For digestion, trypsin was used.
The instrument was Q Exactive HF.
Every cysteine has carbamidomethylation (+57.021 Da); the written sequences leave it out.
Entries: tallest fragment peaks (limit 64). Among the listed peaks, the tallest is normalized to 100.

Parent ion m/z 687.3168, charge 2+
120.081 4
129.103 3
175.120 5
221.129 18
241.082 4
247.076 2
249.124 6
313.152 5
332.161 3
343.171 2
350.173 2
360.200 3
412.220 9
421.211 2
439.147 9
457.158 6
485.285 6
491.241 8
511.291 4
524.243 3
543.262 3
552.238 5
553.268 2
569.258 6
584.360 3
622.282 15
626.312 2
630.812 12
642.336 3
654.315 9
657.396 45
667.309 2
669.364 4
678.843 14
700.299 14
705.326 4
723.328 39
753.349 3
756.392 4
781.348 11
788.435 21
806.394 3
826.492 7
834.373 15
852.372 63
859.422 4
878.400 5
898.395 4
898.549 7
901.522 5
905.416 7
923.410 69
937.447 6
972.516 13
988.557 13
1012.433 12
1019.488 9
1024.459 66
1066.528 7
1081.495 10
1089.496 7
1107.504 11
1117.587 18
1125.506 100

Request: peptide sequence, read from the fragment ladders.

The neutral mass of the precursor (m/z 687.3168, 2+) is 1372.619 Da.

Reading from the C-terminal end, the y series starts at water plus a proton (19.018):
y1 175.120: +156.102 = R
y3 360.200: +185.080 = a gap (could be A + N, or G + Q, in either order)
y4 491.241: +131.041 = M
y5 622.282: +131.041 = M
y6 723.328: +101.046 = T
y7 852.372: +129.044 = E
y8 923.410: +71.038 = A
y9 1024.459: +101.049 = T
y10 1125.506: +101.047 = T
Delta mass, final y ion to intact peptide (MH+): 248.12 = a gap (could be F + T, in either order)

For the b series, read from the N-terminus and start from a proton (1.007):
b2 249.124: +248.117 = a gap (could be F + T, in either order)
b3 350.173: +101.049 = T

Partial sequence: [248.117 Da]TTAETMM[185.080 Da]R.

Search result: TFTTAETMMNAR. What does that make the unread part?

The gap of 248.117 is TF, calculated 248.116.
The gap of 185.080 is NA, calculated 185.080.
The peptide's calculated mass is 1372.612 Da.

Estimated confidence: firm
Identified fragments:
- y_1+, 175.120
- y_3+, 360.200
- y_4+, 491.241
- y_5+, 622.282
- y_6+, 723.328
- y_7+, 852.372
- y_8+, 923.410
- y_9+, 1024.459
- y_10+, 1125.506
- b_2+, 249.124
- b_3+, 350.173
- y_3-NH3+, 343.171
- y_6-H2O+, 705.326
- y_10-H2O+, 1107.504
- b_3-H2O+, 332.161
- a_2+, 221.129
- int FTTA, 421.211
- F immonium, 120.081
Looks chimeric with: QEESLMPSQVVK/2 at m/z 687.85, with y_6+ 657.396, y_7+ 788.435, y_8+ 901.522, y_9+ 988.557